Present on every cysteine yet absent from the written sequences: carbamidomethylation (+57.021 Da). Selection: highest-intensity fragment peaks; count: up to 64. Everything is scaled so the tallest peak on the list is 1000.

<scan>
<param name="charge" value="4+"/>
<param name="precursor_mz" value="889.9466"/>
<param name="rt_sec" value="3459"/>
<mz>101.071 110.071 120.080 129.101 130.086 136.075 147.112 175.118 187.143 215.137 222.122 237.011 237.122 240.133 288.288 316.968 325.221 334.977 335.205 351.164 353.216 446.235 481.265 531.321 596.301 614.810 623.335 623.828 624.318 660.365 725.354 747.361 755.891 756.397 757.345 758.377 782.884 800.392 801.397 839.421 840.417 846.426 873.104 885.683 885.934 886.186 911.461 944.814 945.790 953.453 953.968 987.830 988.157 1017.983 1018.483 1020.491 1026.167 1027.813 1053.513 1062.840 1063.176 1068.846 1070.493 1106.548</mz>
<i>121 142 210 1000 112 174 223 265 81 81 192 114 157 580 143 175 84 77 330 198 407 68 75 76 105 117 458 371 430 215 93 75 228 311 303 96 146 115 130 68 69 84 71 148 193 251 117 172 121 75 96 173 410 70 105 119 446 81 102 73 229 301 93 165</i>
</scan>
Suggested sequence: [Gln->pyro-Glu]-QKLQDETNLRLEAENNLAAYRQEADEATLAR
Assignment confidence: very strong
Not ruled out: none found
Molecular formula: C149H242N46O55
Calculated mass: 3555.7554 Da
Error: +0.5 ppm
Matched intensity: 48%
Bonds covered: 16 of 30
Fragment annotation:
240.133: b2
1026.167: y27+++
988.157: y26+++ M+1
353.216: b3
335.205: b3-H2O
1068.846: y28+++
175.118: y1
886.186: p-NH3++++ M+2
660.365: y6
885.934: p-NH3++++ M+1
222.122: b2-H2O
136.075: immonium Y
987.830: y26+++
944.814: y25+++
1106.548: y29+++
885.683: p-NH3++++
782.884: y14++
101.071: immonium Q
1018.483: y18++ M+1
596.301: b5
1053.513: b9
725.354: b6
325.221: a3
846.426: y8
531.321: y5
481.265: b4
953.453: y17++
747.361: y13++
873.104: y23+++
1017.983: y18++
839.421: y15++

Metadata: Taxonomy: Homo sapiens. Recorded for this sample: run type: fraction series; material: post-mortem brain tissue; clinical group: dementia; fraction: ERLIC fraction 08. Digested with trypsin. Fragmentation | HCD.